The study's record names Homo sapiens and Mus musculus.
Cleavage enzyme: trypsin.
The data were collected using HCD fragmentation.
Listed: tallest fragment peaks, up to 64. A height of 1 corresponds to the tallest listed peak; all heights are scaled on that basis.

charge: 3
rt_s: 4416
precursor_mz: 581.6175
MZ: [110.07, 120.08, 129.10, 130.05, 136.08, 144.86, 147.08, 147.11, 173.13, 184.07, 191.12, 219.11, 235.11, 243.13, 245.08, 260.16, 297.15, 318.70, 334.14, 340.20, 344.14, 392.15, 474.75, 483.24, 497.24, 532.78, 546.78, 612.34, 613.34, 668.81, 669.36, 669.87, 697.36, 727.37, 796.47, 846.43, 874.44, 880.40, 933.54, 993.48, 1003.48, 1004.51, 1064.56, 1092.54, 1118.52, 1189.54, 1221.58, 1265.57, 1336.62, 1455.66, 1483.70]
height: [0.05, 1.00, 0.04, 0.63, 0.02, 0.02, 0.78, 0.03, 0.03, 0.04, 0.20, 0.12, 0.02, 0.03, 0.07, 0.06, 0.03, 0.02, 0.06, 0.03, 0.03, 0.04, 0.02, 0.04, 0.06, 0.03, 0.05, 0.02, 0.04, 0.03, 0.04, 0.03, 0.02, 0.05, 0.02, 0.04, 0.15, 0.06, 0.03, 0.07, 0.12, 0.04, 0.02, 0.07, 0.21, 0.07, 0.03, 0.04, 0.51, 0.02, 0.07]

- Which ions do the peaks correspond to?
  147.08 [y1], 260.16 [y2], 219.11 [b2], 334.14 [b3], 880.40 [b7], 993.48 [b8], 497.24 [b8(2+)], 1092.54 [b9], 1221.58 [b10], 1336.62 [b11], 668.81 [b11(2+)], 1483.70 [b12], 130.05 [y1-NH3], 243.13 [y2-NH3], 191.12 [a2], 1064.56 [a9], 245.08 [int. DE], 344.14 [int. VED], 120.08 [Imm-F]

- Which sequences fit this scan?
    FADEFNRLVEDFLQ - confident, 99%

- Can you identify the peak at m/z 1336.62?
  The peak at m/z 1336.62 is b11: the first 11 residues (FADEFNRLVED), charge 1+.

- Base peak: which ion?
  mz=120.08; ion=Imm-F; description=the immonium ion of phenylalanine